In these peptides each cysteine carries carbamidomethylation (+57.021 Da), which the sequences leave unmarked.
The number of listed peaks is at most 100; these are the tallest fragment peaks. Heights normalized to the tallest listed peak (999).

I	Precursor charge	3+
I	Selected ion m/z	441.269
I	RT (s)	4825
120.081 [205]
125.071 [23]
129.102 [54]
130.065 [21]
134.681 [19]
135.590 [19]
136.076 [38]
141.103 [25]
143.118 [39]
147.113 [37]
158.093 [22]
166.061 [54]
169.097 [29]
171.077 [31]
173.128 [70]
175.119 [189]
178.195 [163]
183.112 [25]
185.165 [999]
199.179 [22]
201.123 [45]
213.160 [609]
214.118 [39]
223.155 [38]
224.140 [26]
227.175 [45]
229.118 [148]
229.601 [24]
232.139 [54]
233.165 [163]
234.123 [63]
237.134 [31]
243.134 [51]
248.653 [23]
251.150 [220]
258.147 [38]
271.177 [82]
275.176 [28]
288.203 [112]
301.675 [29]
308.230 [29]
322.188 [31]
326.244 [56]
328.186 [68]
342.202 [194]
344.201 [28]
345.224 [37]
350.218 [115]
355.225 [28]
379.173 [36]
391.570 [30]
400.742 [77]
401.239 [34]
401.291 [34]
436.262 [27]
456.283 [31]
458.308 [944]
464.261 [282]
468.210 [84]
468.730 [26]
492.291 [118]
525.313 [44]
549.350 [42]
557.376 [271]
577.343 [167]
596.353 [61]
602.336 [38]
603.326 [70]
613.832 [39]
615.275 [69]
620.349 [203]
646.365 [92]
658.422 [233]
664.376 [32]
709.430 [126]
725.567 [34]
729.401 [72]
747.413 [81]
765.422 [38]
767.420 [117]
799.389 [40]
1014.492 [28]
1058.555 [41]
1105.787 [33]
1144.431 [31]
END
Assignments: y4 = 458.308, b4 = 464.261, y5 = 557.376, y6 = 658.422, b2 = 251.150, y1 = 175.119, b5 = 577.343, b3 = 350.218, y2 = 288.203, b6-H2O = 646.365, y2-NH3 = 271.177, b7-H2O = 747.413, a5 = 549.350, a2 = 223.155, b7 = 765.422, internal LSTV = 401.239, y3 = 401.291, b6 = 664.376, y1-NH3 = 158.093
Best hit: IHVNLSTVGILR [99%]
Formula: C59H104N18O16
Calculated mass: 1320.7878 Da
Cleavages seen: 10 of 11
Source protein: Retinal guanylyl cyclase 1 (GUCY2D, Q02846)
Location: 1018-1029
Probable second peptide in the scan: LFQFIGR (2+, m/z 440.75): y2 = 232.139, y3 = 345.224, y4 = 492.291, y5 = 620.349, y6 = 767.420

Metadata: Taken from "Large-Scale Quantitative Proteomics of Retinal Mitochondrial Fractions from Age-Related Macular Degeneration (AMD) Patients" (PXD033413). Source organism: Homo sapiens. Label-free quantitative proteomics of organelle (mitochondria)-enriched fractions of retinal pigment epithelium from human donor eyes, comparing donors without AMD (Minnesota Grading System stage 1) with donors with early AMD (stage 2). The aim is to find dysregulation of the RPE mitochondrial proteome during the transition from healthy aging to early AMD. Conditions of this sample: material: retinal pigment epithelium, organelle-enriched fraction; clinical group: early AMD (Minnesota Grading System stage 2). Digestion: trypsin. The mass spectrometer used for acquisition was Orbitrap Fusion Lumos.